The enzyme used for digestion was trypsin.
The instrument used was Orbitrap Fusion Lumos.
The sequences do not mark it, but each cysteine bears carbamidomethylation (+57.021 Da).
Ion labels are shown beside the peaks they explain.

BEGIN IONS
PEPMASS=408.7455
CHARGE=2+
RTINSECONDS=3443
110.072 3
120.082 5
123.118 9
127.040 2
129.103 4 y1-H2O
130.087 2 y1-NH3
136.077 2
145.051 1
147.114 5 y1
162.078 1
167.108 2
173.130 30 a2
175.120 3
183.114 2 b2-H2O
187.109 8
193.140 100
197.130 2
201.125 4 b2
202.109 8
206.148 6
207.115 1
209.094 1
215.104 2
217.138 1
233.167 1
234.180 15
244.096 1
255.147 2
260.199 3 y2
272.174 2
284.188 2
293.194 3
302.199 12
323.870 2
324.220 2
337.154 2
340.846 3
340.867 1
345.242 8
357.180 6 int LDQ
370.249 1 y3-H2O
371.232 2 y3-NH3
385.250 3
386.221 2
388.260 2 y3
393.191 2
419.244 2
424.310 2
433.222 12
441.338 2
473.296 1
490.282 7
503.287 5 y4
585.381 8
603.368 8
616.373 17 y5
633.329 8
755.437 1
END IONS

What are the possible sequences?
1. SLLDQLK: 0.98

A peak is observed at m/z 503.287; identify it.
m/z 503.287: y4, the last 4 residues (DQLK), charge 1+.

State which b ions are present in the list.
b2.

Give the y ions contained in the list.
y1, y2, y3, y4 and y5.